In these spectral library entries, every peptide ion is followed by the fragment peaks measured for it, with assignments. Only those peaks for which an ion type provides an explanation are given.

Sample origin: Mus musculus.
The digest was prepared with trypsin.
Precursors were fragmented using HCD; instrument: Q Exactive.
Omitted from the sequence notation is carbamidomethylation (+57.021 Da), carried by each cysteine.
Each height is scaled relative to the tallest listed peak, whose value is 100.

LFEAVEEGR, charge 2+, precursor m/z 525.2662
-----
86.097  100 immonium L/I,
120.081  37 immonium F,
233.165  37 a2,
789.369  22 y7,
660.331  13 y6,
261.160  11 b2,
589.294  9 y5,
171.113  9 AV internal,
490.226  8 y4,
84.045  6 immonium E-H2O,
232.141  6 y2,
175.119  5 y1,
143.118  4 AV-CO internal,
277.117  4 FE internal,
249.125  3 FE-CO internal,
102.056  2 immonium E,
361.184  2 y3,
936.442  2 y8,
390.200  2 b3,
158.092  2 y1-NH3
-----
Estimated confidence: high